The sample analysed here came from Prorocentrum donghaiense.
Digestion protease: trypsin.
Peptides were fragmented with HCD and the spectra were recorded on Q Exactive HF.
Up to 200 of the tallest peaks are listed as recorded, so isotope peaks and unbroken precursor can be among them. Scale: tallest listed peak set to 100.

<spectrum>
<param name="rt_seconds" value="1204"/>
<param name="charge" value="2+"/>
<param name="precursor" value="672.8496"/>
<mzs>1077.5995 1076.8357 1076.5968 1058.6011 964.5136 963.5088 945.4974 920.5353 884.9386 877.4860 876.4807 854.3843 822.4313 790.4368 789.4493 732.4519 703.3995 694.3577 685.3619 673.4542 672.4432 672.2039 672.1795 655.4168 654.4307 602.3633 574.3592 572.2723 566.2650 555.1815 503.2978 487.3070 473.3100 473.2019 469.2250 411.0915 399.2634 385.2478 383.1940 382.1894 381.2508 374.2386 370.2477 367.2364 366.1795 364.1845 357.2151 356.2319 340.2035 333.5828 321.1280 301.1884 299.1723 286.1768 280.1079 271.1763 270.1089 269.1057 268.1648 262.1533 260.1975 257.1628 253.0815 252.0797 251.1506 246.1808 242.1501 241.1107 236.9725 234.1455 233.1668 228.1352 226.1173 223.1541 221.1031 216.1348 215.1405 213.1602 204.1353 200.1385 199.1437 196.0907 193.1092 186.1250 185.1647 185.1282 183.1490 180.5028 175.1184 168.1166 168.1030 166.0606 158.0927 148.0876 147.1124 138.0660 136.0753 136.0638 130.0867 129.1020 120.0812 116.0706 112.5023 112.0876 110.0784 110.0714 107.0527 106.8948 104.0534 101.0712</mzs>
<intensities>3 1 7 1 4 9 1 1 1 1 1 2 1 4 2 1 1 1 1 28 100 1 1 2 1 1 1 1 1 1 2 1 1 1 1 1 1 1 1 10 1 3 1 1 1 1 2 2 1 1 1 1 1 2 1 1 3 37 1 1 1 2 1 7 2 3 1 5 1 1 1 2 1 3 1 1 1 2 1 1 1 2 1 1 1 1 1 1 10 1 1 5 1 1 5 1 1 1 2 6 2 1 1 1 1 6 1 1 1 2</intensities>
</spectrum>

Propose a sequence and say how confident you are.
MHISSGSATVQVK - 99%

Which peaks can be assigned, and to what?
y1 at 147.1124, y2 at 246.1808, y3 at 374.2386, y4 at 473.3100, y5 at 574.3592, y8 at 789.4493, y9 at 876.4807, y10 at 963.5088, y11 at 1076.5968, b2 at 269.1057, b3 at 382.1894, b4 at 469.2250, y1-H2O at 129.1020, y1-NH3 at 130.0867, y3-H2O at 356.2319, y3-NH3 at 357.2151, y10-H2O at 945.4974, y11-H2O at 1058.6011, b3-H2O at 364.1845, b9-H2O at 854.3843, a2 at 241.1107, VQ-CO internal at 200.1385, HI-CO internal at 223.1541, VQ internal at 228.1352, HI internal at 251.1506, immonium Q at 101.0712, immonium M at 104.0534, immonium H at 110.0714, b2 isotope at 270.1089, b3 isotope at 383.1940, y9 isotope at 877.4860, y10 isotope at 964.5136, y11 isotope at 1077.5995

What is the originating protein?
Uncharacterized protein (PCOR1329_LOCUS80949, A0ABN9Y2A2, Prorocentrum cordatum), residues 69 to 81.

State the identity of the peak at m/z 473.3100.
Identity of m/z 473.3100: y4 - the last 4 residues (VQVK), charge 1+.